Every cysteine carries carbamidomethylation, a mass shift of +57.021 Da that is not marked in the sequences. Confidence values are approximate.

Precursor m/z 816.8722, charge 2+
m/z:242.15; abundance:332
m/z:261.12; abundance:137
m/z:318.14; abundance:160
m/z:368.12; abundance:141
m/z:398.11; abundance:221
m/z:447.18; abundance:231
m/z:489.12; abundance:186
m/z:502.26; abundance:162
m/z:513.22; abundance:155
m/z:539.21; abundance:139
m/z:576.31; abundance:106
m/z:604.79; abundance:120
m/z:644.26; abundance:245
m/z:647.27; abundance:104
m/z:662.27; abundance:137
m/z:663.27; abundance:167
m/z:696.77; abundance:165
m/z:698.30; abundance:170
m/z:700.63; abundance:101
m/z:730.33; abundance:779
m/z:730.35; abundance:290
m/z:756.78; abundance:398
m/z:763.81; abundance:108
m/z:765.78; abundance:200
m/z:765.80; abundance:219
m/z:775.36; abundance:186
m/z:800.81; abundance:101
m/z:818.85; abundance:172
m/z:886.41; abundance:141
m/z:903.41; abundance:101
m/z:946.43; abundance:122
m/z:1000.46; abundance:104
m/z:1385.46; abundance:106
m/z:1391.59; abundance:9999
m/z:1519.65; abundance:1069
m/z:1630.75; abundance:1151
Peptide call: IQPYGESQPDADANK (strong)
Chemical formula: C69H105N19O27 | Error: -7.9 ppm | Share of listed intensity explained: 71% | Backbone bonds with an ion: 6 of 14 | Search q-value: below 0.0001
Ion assignments: 1391.59 -> y13, 1519.65 -> y14, 730.33 -> y7, 242.15 -> b2, 447.18 -> int(PYGE), 775.36 -> b7, 502.26 -> b4, 662.27 -> int(PYGESQ), 1000.46 -> b9, 903.41 -> b8

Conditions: Digestion: trypsin.